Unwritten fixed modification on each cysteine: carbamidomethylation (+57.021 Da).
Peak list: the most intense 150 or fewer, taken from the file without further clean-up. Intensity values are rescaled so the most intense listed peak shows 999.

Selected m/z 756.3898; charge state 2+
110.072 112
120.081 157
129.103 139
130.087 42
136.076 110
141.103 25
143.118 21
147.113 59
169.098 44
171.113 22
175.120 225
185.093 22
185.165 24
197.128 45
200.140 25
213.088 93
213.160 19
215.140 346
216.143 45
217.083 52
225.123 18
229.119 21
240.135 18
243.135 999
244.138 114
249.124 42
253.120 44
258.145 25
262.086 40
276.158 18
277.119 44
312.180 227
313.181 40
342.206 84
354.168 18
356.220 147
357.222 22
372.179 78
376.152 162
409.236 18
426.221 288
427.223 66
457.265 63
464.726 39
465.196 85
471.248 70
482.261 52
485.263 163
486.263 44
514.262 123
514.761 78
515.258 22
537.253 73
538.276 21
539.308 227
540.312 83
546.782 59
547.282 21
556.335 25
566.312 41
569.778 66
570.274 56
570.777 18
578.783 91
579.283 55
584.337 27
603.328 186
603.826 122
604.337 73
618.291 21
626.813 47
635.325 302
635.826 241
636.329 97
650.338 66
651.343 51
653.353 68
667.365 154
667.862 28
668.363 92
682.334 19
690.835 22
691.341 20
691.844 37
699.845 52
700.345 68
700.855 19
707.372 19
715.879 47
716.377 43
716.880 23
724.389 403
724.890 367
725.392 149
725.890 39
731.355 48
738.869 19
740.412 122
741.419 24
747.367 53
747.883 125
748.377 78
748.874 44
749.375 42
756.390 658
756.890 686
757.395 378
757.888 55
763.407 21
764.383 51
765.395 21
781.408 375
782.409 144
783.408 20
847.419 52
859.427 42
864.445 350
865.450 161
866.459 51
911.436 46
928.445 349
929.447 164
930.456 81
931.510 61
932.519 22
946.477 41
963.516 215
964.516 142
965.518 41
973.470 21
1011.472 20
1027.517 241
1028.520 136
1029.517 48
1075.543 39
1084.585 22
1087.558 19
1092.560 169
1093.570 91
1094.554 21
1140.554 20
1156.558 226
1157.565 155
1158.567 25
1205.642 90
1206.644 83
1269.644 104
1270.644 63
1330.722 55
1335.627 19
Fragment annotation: 243.135 [b2], 756.890 [prec++ isotope], 756.390 [prec++], 724.389 [prec-CH4SO++], 757.395 [prec++ 2nd isotope], 781.408 [y6], 724.890 [prec-CH4SO++ isotope], 864.445 [y7-CH4SO], 928.445 [y7], 215.140 [a2], 635.325 [y10++], 426.221 [y3], 1027.517 [y8], 635.826 [y10++ isotope], 539.308 [y4], 312.180 [y2], 1156.558 [y9], 175.120 [y1], 963.516 [y8-CH4SO], 603.328 [y10-CH4SO++], 1092.560 [y9-CH4SO], 929.447 [y7 isotope], 485.263 [b4], 376.152 [EVM[Oxidation] internal], 865.450 [y7-CH4SO isotope], 1157.565 [y9 isotope], 667.365 [y5], 725.392 [prec-CH4SO++ 2nd isotope], 356.220 [b3], 782.409 [y6 isotope], 964.516 [y8-CH4SO isotope], 1028.520 [y8 isotope], 747.883 [prec-NH3++], 514.262 [y8++], 603.826 [y10-CH4SO++ isotope], 244.138 [b2 isotope], 110.072 [Imm-H], 1269.644 [y10], 636.329 [y10++ 2nd isotope], 668.363 [y5 isotope], 1093.570 [y9-CH4SO isotope], 578.783 [y9++], 1205.642 [y10-CH4SO], 342.206 [IEV internal], 540.312 [y4 isotope], 1206.644 [y10-CH4SO isotope], 930.456 [y7 2nd isotope], 514.761 [y8++ isotope], 372.179 [EIE internal], 748.377 [prec-NH3++ isotope], 471.248 [EIEV internal], 700.345 [y11++ isotope], 650.338 [y5-NH3], 427.223 [y3 isotope], 569.778 [y9-H2O++], 457.265 [a4], 1270.644 [y10 isotope], 546.782 [y9-CH4SO++], 579.283 [y9++ isotope], 482.261 [y8-CH4SO++], 699.845 [y11++], 764.383 [y6-NH3], 866.459 [y7-CH4SO 2nd isotope], 651.343 [y5-NH3 isotope], 1029.517 [y8 2nd isotope], 626.813 [y10-NH3++], 216.143 [a2 isotope], 748.874 [prec-NH3++ 2nd isotope], 486.263 [b4 isotope], 749.375 [prec-NH3++ 3rd isotope], 965.518 [y8-CH4SO 2nd isotope], 313.181 [y2 isotope], 262.086 [M[Oxidation]N internal], 464.726 [y7++], 725.890 [prec-CH4SO++ 3rd isotope], 584.337 [b5], 1158.567 [y9 2nd isotope], 556.335 [a5], 515.258 [y8++ 2nd isotope], 690.835 [y11-H2O++], 357.222 [b3 isotope], 973.470 [b8], 229.119 [EV internal], 547.282 [y9-CH4SO++ isotope], 691.341 [y11-H2O++ isotope], 783.408 [y6 2nd isotope], 354.168 [EIE-H2O internal], 225.123 [b2-H2O]
Best match: LEIEVM[Oxidation]NQLNHR
Conf.: 99%
Chemical formula: C63H106N20O21S | Backbone bonds with an ion: 11 of 11 | Source protein: Myosin light chain kinase 2, skeletal/cardiac muscle (MYLK2, Q9H1R3) | Position in protein: 329-340 | Taxon: Homo sapiens | Observed mass: 1510.765 Da

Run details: Sample origin: Homo sapiens. Ion dissociation was performed by HCD.